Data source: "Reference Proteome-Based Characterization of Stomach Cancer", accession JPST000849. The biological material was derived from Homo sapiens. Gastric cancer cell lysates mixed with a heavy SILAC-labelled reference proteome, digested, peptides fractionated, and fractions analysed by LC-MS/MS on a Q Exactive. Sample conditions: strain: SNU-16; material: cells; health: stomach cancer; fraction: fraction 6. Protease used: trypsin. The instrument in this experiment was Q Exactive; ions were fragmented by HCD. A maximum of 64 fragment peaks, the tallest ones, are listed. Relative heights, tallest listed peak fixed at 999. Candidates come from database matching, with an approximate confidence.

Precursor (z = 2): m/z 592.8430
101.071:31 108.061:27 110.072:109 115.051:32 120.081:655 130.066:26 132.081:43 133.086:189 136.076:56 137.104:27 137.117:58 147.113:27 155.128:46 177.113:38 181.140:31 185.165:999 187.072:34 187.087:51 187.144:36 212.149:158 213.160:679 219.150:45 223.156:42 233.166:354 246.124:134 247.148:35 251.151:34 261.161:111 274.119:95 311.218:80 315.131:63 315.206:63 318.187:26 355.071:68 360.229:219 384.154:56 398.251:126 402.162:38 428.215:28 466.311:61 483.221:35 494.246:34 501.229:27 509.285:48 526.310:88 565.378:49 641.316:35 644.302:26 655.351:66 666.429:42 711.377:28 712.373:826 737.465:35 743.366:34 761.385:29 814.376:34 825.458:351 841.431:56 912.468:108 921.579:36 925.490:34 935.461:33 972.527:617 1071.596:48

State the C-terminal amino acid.
K (lysine).

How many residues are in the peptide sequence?
Residues: 11.

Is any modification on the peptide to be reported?
Yes, a heavy SILAC label on K11.

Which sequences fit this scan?
LVFLGEQSVGK[+8.0142]
Reliability: 99%

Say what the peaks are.
185.165: a2
712.373: y7
213.160: b2
120.081: immonium F
972.527: y9
233.166: int FL-CO
825.458: y8
360.229: b3
212.149: y2
398.251: y4
261.161: int FL
526.310: y5
311.218: y3
655.351: y6
315.131: int GEQ
137.117: y1-H2O
1071.596: y10
509.285: y5-NH3
155.128: y1
402.162: int GEQS
187.072: int GE
101.071: immonium Q
428.215: int LGEQ

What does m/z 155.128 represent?
The peak at m/z 155.128 is y1: the last residue (K), charge 1+.